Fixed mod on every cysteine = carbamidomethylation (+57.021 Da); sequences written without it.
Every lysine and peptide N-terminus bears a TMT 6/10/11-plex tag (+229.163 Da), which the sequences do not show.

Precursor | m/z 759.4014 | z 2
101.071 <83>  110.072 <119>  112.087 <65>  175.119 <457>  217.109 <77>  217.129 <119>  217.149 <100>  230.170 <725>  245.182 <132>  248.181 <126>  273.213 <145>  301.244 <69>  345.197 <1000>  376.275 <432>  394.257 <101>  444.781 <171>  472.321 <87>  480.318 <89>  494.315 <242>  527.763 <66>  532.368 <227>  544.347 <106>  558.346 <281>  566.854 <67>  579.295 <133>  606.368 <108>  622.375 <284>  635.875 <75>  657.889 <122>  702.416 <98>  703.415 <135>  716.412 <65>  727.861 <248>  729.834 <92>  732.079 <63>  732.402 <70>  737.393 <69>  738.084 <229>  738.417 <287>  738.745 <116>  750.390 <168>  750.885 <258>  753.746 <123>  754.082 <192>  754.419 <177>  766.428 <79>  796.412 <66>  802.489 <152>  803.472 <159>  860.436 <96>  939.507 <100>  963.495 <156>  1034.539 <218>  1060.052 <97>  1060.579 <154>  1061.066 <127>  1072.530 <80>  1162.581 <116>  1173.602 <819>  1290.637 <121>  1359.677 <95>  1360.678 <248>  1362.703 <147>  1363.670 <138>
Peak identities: y1+ = 175.12; y7+ = 703.42; y11+ = 1173.60; b1+ = 345.20; b8+ = 1072.53; parent-H2O++ = 750.39; parent-NH3++ = 750.89; imm R-NH3 = 112.09; whole tag = 230.17
Best hit: DPNCVGTVLASR
Reliability: 0.70
Next best: something unlisted, 0.30

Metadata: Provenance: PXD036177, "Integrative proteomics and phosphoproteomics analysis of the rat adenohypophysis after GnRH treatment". Organism: Rattus norvegicus. The sample: material: adenohypophysis; multiplexed conditions: negative control and GnRH (gonadorelin) treated. Protease used: trypsin. MS instrument: Q Exactive HF | fragmentation: HCD.